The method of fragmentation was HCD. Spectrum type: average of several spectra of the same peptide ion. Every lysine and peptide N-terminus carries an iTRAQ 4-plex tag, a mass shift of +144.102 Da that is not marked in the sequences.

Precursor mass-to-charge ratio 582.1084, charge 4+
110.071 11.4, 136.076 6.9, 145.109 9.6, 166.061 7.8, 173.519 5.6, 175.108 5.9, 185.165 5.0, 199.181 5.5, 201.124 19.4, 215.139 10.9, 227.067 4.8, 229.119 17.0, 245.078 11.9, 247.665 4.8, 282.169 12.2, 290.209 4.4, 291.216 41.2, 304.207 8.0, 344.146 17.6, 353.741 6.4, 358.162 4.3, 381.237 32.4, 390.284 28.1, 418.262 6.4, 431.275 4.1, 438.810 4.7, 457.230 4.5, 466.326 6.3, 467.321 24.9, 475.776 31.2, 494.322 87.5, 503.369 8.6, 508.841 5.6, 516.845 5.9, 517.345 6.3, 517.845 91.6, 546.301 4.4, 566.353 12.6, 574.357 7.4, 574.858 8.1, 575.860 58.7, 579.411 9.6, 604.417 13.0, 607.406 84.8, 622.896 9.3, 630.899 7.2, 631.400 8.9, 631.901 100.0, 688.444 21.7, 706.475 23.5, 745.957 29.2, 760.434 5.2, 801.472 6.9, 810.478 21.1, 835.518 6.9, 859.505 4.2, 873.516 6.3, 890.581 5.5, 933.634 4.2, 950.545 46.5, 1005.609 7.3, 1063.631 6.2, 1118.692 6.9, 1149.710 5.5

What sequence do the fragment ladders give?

The precursor has m/z 582.1084 and charge 4+, which gives a neutral mass of 2324.404 Da.

y ions read from the C-terminal end; the starting point is water plus a proton (19.018):
y1 291.216: +272.198 = K(+144.10)
y2 390.284: +99.068 = V
y3 503.369: +113.085 = L/I
y4 604.417: +101.048 = T
y6 933.634: +329.217 = possibly G + K(+144.10)
y8 1149.710: +216.076 = possibly C + L/I, or D + T, or E + S
MH+ exceeds the last y ion by 1175.70, corresponding to a stretch that the mass alone does not identify

Reading the b ions from the N-terminus, with a proton (1.007) as the start:
b1 282.169: +281.162 = H with the terminal +144.10
b2 381.237: +99.068 = V
b3 494.322: +113.085 = L/I
b4 607.406: +113.084 = L/I
b5 706.475: +99.069 = V
b6 835.518: +129.043 = E
b7 950.545: +115.027 = D
b8 1063.631: +113.086 = L/I

From b 1063.631, y 1149.710 and the neutral mass: 113.08 = L/I

So far the sequence reads HVLLVEDLL[gap 216.076][gap 329.217]TLVK, with masses in place of the unread parts. Each L may be isoleucine.

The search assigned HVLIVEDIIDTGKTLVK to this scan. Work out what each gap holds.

Gap 216.076 -> DT (216.075)
Gap 329.217 -> GK[iTRAQ4plex] (329.218)
Calculated mass 2324.404 Da; observed 2324.404 Da.

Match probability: 99%
Fragment annotation: 291.22 -> y1, 390.28 -> y2, 503.37 -> y3, 604.42 -> y4, 438.81 -> y5 2+, 933.63 -> y6, 467.32 -> y6 2+, 517.85 -> y7 2+, 1149.71 -> y8, 631.90 -> y9 2+, 688.44 -> y10 2+, 745.96 -> y11 2+, 810.48 -> y12 2+, 282.17 -> b1, 381.24 -> b2, 494.32 -> b3, 247.67 -> b3 2+, 607.41 -> b4, 304.21 -> b4 2+, 706.48 -> b5, 353.74 -> b5 2+, 835.52 -> b6, 418.26 -> b6 2+, 950.55 -> b7, 475.78 -> b7 2+, 1063.63 -> b8, 508.84 -> y7-H2O 2+, 566.35 -> y8-H2O 2+, 622.90 -> y9-H2O 2+, 801.47 -> y12-H2O 2+, 466.33 -> a3, 579.41 -> a4, 201.12 -> int. VE-CO, 215.14 -> int. TL, 227.07 -> int. ED-H2O, 229.12 -> int. VE, 245.08 -> int. ED, 344.15 -> int. VED, 358.16 -> int. EDI, 431.28 -> int. TGK, 457.23 -> int. IVED, 546.30 -> int. DTGK, 110.07 -> H immonium, 145.11 -> intact tag